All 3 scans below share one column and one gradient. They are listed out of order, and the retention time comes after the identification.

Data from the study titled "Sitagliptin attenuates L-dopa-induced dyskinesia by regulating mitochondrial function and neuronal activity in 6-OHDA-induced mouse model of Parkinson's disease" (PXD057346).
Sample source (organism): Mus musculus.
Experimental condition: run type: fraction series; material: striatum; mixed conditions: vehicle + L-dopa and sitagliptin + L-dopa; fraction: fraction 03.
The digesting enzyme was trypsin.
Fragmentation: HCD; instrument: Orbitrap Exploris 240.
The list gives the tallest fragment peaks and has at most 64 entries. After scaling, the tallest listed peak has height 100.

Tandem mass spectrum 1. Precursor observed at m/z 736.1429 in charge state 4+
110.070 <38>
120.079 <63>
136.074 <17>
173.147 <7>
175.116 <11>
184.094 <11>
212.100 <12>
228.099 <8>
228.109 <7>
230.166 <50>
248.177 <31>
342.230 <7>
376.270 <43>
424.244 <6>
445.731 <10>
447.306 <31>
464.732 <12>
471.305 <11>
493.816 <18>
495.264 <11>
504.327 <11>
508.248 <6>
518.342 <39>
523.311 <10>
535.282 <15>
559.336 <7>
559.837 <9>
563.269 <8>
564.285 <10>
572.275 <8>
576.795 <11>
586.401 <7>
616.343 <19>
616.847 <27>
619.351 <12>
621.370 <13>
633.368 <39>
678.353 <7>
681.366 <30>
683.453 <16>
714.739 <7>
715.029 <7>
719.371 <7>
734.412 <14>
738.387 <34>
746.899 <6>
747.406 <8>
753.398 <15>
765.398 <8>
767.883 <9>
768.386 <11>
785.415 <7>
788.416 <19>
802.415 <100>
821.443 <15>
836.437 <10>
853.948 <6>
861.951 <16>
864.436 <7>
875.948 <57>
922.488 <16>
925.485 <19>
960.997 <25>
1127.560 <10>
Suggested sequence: [TMT6plex]-AVATGK[TMT6plex]MDENQFVAVTSTN[Deamidated]AAK[TMT6plex] (prob. 0.99)
Assigned peaks:
| m/z | ion |
|---|---|
| 376.270 | y(1) |
| 447.306 | y(2) |
| 518.342 | y(3) |
| 633.368 | y(4) |
| 734.412 | y(5) |
| 821.443 | y(6) |
| 922.488 | y(7) |
| 471.305 | b(3) |
| 493.816 | b(6)^2 |
| 559.336 | b(7)^2 |
| 616.847 | b(8)^2 |
| 681.366 | b(9)^2 |
| 738.387 | b(10)^2 |
| 802.415 | b(11)^2 |
| 875.948 | b(12)^2 |
| 925.485 | b(13)^2 |
| 960.997 | b(14)^2 |
| 616.343 | y(4)-17 |
| 120.079 | imm F |
| 230.166 | intact tag |
| 559.837 | b(7)^2+i |
Retention time: 66.2 min

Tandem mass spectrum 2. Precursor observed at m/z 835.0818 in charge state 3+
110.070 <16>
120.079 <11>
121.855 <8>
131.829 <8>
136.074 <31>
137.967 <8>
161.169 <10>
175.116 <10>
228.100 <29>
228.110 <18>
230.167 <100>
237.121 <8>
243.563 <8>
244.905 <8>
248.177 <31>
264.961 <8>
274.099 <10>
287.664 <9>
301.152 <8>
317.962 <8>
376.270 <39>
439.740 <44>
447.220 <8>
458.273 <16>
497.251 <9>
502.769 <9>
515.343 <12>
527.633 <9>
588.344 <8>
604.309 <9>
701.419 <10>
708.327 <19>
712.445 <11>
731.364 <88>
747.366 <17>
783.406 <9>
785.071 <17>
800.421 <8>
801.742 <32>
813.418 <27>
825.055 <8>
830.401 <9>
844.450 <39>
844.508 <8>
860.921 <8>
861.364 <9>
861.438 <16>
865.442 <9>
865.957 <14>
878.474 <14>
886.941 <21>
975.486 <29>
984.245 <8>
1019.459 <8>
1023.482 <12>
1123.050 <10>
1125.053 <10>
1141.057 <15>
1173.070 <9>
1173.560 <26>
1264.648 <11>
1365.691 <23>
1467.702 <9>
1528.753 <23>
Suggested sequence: [TMT6plex]-K[Succinyl]GTDIMYTGTLDC[Carbamidomethyl]WRK[TMT6plex] (prob. 0.90)
Assigned peaks:
| m/z | ion |
|---|---|
| 376.270 | y(1) |
| 878.474 | y(4) |
| 439.740 | y(4)^2 |
| 497.251 | y(5)^2 |
| 1264.648 | y(8) |
| 1365.691 | y(9) |
| 1528.753 | y(10) |
| 830.401 | y(11)^2 |
| 886.941 | y(12)^2 |
| 1023.482 | y(15)^2 |
| 458.273 | b(1) |
| 731.364 | b(4) |
| 844.450 | b(5) |
| 975.486 | b(6) |
| 515.343 | y(2)-17 |
| 701.419 | y(3)-17 |
| 861.438 | y(4)-17 |
| 747.366 | b(11)-17^2 |
| 588.344 | a(3) |
| 274.099 | internal GTD |
| 136.074 | imm Y |
| 230.167 | intact tag |
Retention time: 73.3 min

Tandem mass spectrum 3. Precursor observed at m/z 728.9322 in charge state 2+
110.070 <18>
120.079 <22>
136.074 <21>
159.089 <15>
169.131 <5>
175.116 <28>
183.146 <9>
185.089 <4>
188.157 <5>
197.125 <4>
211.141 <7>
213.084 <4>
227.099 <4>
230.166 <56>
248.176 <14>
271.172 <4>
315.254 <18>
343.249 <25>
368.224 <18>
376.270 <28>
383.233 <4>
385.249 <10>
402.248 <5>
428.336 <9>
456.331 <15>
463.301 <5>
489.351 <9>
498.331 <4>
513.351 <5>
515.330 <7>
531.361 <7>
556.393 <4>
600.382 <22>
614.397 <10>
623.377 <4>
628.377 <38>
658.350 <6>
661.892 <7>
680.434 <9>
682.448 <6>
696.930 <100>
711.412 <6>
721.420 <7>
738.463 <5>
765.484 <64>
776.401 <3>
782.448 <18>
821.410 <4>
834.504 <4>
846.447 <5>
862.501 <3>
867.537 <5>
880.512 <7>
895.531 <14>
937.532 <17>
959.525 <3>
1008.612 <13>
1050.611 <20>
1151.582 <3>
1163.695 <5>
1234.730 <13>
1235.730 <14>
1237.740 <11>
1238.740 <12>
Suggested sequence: [TMT6plex]-LIGN[Deamidated]M[Oxidation]ALLPLR (prob. 0.99)
Assigned peaks:
| m/z | ion |
|---|---|
| 175.116 | y(1) |
| 385.249 | y(3) |
| 498.331 | y(4) |
| 682.448 | y(6) |
| 343.249 | b(1) |
| 456.331 | b(2) |
| 513.351 | b(3) |
| 628.377 | b(4) |
| 846.447 | b(6) |
| 959.525 | b(7) |
| 271.172 | y(2)-17 |
| 368.224 | y(3)-17 |
| 765.484 | y(7)-64 |
| 880.512 | y(8)-64 |
| 937.532 | y(9)-64 |
| 1050.611 | y(10)-64 |
| 711.412 | b(5)-64 |
| 782.448 | b(6)-64 |
| 895.531 | b(7)-64 |
| 1008.612 | b(8)-64 |
| 315.254 | a(1) |
| 428.336 | a(2) |
| 600.382 | a(4) |
| 696.930 | precursor-64^2 |
| 230.166 | intact tag |
Retention time: 95.4 min